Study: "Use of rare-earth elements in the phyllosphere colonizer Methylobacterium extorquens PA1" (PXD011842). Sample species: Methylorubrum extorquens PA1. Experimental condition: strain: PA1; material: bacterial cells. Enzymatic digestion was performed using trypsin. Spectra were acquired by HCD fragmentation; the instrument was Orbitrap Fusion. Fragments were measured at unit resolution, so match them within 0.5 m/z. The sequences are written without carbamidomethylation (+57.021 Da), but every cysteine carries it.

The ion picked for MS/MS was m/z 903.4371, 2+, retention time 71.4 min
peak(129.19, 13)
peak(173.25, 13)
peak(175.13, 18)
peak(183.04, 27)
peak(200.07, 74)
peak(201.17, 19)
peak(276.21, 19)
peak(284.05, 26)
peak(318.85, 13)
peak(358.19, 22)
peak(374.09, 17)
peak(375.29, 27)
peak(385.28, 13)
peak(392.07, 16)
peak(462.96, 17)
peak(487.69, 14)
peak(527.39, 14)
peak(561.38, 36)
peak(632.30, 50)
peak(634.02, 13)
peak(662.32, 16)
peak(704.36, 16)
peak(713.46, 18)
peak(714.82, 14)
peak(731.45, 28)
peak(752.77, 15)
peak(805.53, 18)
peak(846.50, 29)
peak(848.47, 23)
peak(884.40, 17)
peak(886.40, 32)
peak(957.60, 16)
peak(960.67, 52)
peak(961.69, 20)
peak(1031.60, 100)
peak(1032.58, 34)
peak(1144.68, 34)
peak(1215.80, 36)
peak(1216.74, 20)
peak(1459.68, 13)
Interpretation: AQFDEALANDVAGEVTR
Certainty: 99%
Chemical formula: C76H120N22O29
Calculated monoisotopic mass: 1804.8592 Da
Precursor mass error: +0.3 ppm
Explained intensity: 66%
Measured neutral mass: 1804.860 Da
Residues the ladder does not order: A1-Q2, D4-E5, N9-D10, G13-E14
Peak assignments:
1031.60	y_10
200.07	b_2
960.67	y_9
632.30	y_6
561.38	y_5
1215.80	y_12
1032.58	y_10 isotope
1144.68	y_11
846.50	y_8 or b_8
731.45	y_7
183.04	b_2-17
375.29	y_3
358.19	y_3-17
961.69	y_9 isotope
1216.74	y_12 isotope
276.21	y_2
175.13	y_1
713.46	y_7-18
662.32	b_6
1459.68	y_14